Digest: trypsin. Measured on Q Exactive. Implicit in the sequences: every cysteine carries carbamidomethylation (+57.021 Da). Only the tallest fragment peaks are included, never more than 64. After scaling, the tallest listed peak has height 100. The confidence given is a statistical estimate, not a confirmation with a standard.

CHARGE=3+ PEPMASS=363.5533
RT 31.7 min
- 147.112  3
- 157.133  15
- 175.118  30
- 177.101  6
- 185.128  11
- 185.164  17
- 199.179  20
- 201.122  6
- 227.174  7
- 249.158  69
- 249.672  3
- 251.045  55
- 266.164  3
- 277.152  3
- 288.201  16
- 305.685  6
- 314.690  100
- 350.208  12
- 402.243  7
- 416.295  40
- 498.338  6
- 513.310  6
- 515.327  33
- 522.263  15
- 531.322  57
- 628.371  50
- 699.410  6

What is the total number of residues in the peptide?
9 residues in total.

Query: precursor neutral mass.
1087.638 Da, found by subtracting 1.00728 from the m/z and multiplying the difference by 3.

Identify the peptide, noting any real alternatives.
{"YIIAPN[+0.9840]KLR": "99%"}

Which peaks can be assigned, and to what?
m/z 157.13: internal IA-CO
m/z 175.12: y1
m/z 185.13: internal IA
m/z 199.18: internal II-CO
m/z 227.17: internal II
m/z 249.16: a2
m/z 266.16: y4^2+
m/z 277.15: b2
m/z 288.20: y2
m/z 314.69: y5^2+
m/z 350.21: y6^2+
m/z 416.30: y3
m/z 513.31: y4-H2O
m/z 531.32: y4
m/z 628.37: y5
m/z 699.41: y6

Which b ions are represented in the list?
b2.

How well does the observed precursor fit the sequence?
Calc. m/z 363.5536, error -0.8 ppm.